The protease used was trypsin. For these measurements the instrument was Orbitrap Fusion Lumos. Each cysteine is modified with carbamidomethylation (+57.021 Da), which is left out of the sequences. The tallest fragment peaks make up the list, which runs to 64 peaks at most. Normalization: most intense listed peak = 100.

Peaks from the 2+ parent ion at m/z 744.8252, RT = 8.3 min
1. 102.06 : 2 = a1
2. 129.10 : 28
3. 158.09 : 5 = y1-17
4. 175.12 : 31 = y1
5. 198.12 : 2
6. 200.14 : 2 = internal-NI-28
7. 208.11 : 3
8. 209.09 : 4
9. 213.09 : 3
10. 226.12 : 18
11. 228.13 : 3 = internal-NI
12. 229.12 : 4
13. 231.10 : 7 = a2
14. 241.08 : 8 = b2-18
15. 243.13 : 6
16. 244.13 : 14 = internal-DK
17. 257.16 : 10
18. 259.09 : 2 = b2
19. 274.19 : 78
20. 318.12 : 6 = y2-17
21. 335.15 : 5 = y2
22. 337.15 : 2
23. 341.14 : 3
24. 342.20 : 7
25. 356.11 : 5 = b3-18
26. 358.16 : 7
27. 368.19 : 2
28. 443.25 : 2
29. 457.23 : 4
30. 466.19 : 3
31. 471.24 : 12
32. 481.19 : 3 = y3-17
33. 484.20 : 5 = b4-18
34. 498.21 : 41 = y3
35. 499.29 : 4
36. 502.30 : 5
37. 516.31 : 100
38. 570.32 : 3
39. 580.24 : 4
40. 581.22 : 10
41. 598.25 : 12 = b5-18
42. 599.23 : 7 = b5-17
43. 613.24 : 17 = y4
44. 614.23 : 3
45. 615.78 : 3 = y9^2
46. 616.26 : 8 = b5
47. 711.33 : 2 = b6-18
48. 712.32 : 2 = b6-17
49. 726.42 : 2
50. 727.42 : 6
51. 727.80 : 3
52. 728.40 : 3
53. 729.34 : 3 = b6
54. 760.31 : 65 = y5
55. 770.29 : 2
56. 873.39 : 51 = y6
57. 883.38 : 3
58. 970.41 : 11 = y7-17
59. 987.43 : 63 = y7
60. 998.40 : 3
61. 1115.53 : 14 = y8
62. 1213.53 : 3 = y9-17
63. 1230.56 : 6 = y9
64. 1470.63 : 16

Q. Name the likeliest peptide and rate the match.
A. EEDKNIFDYCR [confident, 99%]

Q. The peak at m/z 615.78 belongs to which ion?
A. That's y9^2 at m/z 615.78, in other words the last 9 residues (DKNIFDYCR), charge 2+.

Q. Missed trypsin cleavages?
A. No cut occurred after K4, so the count is 1.

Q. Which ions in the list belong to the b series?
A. b2, b5 and b6.